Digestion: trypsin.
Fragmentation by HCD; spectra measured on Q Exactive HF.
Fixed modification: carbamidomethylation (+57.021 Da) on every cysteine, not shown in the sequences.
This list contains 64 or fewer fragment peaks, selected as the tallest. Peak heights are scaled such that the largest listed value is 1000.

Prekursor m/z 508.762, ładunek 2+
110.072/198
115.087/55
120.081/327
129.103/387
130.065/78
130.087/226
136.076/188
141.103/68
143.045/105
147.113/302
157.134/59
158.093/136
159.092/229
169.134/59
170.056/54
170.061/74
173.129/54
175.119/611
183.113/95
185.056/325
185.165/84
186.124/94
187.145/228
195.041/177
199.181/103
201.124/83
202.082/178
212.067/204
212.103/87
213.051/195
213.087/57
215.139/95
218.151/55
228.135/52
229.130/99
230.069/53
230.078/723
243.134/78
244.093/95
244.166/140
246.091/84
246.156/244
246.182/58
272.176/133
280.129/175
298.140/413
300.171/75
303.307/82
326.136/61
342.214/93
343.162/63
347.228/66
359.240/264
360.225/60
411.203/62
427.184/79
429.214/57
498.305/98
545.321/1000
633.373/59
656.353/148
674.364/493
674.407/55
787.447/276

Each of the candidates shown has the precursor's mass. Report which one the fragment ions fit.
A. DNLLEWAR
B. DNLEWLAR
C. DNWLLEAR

DNLEWLAR, choice B.

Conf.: almost certain, 99%
Annotation: 158.093: y1-NH3, 159.092: imm W, 175.119: y1, 202.082: a2, 212.067: b2-H2O, 213.051: b2-NH3, 215.139: internal LE-CO, 228.135: internal NL, 229.130: y2-NH3, 230.078: b2, 243.134: internal LE, 246.156: y2, 272.176: internal WL-CO, 300.171: internal WL, 326.136: b3-NH3, 342.214: y3-NH3, 343.162: b3, 359.240: y3, 411.203: internal LEW-H2O, 429.214: internal LEW, 545.321: y4, 656.353: y5-H2O, 674.364: y5, 787.447: y6